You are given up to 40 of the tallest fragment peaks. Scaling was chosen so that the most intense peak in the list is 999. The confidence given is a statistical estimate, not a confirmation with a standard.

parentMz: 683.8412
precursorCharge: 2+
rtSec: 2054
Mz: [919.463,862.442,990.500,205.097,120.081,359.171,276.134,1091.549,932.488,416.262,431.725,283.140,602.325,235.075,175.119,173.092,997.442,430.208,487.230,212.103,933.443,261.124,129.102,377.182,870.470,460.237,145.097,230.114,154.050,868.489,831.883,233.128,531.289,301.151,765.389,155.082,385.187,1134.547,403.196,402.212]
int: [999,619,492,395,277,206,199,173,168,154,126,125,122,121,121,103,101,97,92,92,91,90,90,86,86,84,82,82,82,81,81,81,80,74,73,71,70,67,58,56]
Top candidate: FGATAGPYADQIR (99%)
Molecular formula: C61H91N17O19
Precursor mass error: +0.1 ppm
Matched intensity: 80%
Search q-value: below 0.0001
Protein match: Lipoprotein (H16_B2232, Q0JZ10)
Order not fixed by the main ion series: F1-G2, Q11-I12
Matched peaks: {"imm F": 120.081, "int(AT-CO)": 145.097, "int(GP)": 155.082, "int(AT)": 173.092, "y1": 175.119, "b2": 205.097, "int(GAT-H2O)": 212.103, "int(GAT)": 230.114, "int(PY-CO)": 233.128, "int(PY)": 261.124, "b3": 276.134, "int(GATA)": 301.151, "b4-H2O": 359.171, "b4": 377.182, "y3": 416.262, "b5-H2O": 430.208, "y7 2+": 431.725, "y8 2+": 460.237, "b6-H2O": 487.230, "y4": 531.289, "y5": 602.325, "y6": 765.389, "y7": 862.442, "y8": 919.463, "y9": 990.500, "y10": 1091.549}

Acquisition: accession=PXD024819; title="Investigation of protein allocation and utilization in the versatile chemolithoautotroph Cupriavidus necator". Source species: Cupriavidus necator H16. The sample: strain: H16 (DSM 428); genome: GCA_000009285.2; material: whole cells; setting: chemostat steady state; medium: minimal medium, ammonium limitation (fructose carbon source); dilution rate: 0.20 per hour. enzyme=trypsin. Spectra were acquired by HCD fragmentation; the instrument was Q Exactive HF.